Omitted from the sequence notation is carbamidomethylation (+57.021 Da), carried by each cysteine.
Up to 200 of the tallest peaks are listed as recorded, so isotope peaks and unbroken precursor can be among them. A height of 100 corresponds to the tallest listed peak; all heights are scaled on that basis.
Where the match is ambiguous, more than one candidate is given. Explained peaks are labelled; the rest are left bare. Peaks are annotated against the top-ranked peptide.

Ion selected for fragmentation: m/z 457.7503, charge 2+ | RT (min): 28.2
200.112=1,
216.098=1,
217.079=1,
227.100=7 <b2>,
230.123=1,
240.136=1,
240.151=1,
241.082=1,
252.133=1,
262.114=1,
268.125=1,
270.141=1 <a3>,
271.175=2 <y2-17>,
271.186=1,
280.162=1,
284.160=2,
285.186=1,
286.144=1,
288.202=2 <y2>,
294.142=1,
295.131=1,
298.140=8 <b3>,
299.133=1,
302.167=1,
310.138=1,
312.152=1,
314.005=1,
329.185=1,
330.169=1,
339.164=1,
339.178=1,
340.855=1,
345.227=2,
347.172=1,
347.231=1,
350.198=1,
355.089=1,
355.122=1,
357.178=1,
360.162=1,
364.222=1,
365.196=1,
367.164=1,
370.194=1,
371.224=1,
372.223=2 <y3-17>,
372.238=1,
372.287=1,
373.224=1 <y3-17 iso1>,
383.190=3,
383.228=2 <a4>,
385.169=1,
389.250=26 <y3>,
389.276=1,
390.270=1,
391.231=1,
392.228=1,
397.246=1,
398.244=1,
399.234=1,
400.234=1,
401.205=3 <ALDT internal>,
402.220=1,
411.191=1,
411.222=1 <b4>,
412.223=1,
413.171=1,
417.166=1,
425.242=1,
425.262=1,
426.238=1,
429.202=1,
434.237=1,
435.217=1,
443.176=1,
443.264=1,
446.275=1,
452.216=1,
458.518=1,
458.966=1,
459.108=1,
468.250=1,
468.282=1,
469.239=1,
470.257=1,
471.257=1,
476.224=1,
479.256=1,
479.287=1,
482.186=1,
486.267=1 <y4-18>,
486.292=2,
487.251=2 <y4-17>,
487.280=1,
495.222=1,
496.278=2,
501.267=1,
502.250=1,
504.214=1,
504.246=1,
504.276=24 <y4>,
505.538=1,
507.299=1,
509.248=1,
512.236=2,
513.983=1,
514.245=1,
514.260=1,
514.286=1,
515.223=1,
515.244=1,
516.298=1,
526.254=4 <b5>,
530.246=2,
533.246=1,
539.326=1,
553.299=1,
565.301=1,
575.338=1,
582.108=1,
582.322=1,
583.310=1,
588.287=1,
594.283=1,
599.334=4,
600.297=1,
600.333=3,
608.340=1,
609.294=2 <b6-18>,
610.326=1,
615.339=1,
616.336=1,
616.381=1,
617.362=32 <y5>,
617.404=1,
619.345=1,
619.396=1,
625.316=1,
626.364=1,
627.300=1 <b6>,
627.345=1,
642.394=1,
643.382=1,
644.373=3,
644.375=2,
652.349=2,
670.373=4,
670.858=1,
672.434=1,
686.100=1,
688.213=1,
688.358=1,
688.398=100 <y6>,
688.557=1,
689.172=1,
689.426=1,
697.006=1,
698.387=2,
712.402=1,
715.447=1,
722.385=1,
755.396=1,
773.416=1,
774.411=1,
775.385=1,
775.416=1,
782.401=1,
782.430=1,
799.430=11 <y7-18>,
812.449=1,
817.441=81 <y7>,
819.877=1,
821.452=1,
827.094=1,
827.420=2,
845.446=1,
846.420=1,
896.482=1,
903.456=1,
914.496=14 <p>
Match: PEALDTIR (99%)
Calculated mass: 913.4869 Da
Precursor mass error: -0.9 ppm
Intensity explained: 77%
Organism: Caulobacter vibrioides
Neutral mass: 913.486 Da
Cleavage: one end was not made by the enzyme

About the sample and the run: The sample under study is from Caulobacter vibrioides NA1000. Sample details: strain: NA1000; material: whole cells. Proteins were subjected to digestion with trypsin. Instrument | timsTOF Pro.